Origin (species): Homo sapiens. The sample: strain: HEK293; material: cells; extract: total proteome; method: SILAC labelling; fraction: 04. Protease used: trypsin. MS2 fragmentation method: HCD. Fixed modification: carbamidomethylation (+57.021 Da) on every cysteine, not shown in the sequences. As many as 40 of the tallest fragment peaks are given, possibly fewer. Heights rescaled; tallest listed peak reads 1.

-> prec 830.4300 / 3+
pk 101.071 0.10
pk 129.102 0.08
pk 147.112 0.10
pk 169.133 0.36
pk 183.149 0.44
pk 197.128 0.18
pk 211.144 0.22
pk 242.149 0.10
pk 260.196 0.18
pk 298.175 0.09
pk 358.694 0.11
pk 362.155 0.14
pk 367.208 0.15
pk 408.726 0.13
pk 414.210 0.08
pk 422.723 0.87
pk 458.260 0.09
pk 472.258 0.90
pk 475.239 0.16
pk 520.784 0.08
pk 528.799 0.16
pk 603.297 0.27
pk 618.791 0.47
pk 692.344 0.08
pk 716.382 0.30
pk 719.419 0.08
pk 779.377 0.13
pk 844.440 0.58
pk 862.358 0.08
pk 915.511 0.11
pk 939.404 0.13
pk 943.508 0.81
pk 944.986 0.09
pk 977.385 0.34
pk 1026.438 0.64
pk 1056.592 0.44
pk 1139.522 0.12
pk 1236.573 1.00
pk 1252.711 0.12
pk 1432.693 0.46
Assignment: SHHLQLQVIPVPISCSTTDDIK selected as M+1, 90%
PTMs: only the fixed ones | Species: Homo sapiens | Neutral mass: 2488.268 Da (M+1 peak) | Residues the ladder does not order: S1-H3, P10-V11, T17-D20
Annotation:
- 147.112: y1
- 260.196: y2
- 692.344: y6
- 779.377: y7
- 939.404: y8
- 1026.438: y9
- 1139.522: y10
- 1236.573: y11
- 618.791: y11(2+)
- 1432.693: y13
- 362.155: b3
- 475.239: b4
- 603.297: b5
- 716.382: b6
- 358.694: b6(2+)
- 844.440: b7
- 422.723: b7(2+)
- 943.508: b8
- 472.258: b8(2+)
- 1056.592: b9
- 528.799: b9(2+)
- 1252.711: b11
- 129.102: y1-H2O
- 414.210: b7-NH3(2+)
- 915.511: a8
- 169.133: internal-PV-CO
- 183.149: internal-IP-CO
- 197.128: internal-PV
- 211.144: internal-IP
- 242.149: internal-LQ
- 298.175: internal-PIS
- 101.071: immonium Q